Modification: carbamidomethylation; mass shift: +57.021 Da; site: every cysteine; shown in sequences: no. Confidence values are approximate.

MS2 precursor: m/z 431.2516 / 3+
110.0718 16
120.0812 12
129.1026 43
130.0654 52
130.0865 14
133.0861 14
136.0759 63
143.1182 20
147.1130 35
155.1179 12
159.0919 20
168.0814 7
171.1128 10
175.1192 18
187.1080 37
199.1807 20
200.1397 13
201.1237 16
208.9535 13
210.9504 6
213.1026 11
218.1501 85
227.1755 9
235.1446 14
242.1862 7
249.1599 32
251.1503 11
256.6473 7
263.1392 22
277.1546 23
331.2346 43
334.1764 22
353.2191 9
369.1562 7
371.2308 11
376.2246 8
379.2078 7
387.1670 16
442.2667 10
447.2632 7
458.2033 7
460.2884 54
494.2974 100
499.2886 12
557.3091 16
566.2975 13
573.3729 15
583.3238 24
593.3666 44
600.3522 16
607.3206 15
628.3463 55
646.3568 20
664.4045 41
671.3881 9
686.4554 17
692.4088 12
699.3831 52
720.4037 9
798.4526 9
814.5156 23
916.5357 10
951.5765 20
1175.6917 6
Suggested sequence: KLEWAAVYIAK
Chance of being right: 0.99
Other candidates: none close
Mods: none
Error: -0.5 ppm
Matched intensity: 63%
Cleavages seen: 9 of 10
From protein: Voltage-dependent anion-selective channel (25N14.5, Q586M2)
Stretches of unproven order: K1-L2
What each peak is: [(129.1026, "y1-H2O"), (130.0865, "y1-NH3"), (136.0759, "imm(Y)"), (143.1182, "int. AV-CO"), (147.1130, "y1"), (159.0919, "imm(W)"), (171.1128, "int. AV"), (200.1397, "y2-H2O"), (201.1237, "y2-NH3"), (218.1501, "y2"), (235.1446, "int. VY-CO"), (242.1862, "b2"), (249.1599, "int. YI-CO"), (263.1392, "int. VY"), (277.1546, "int. YI"), (331.2346, "y3"), (334.1764, "int. AVY"), (353.2191, "b3-H2O"), (369.1562, "int. EWA-H2O"), (371.2308, "b3"), (376.2246, "int. VYI"), (387.1670, "int. EWA"), (447.2632, "int. AVYI"), (458.2033, "int. EWAA"), (494.2974, "y4"), (557.3091, "b4"), (593.3666, "y5"), (600.3522, "a5"), (628.3463, "b5"), (664.4045, "y6"), (671.3881, "a6"), (699.3831, "b6"), (798.4526, "b7")]

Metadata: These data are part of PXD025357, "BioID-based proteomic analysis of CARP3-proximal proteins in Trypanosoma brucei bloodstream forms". Sample organism: Trypanosoma brucei. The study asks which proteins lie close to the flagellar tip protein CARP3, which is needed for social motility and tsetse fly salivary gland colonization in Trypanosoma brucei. Proteins were proteolysed with trypsin. Mass spectrometer used: Q Exactive. Multiply charged fragments may be listed at their singly charged m/z, since the data were charge-deconvoluted.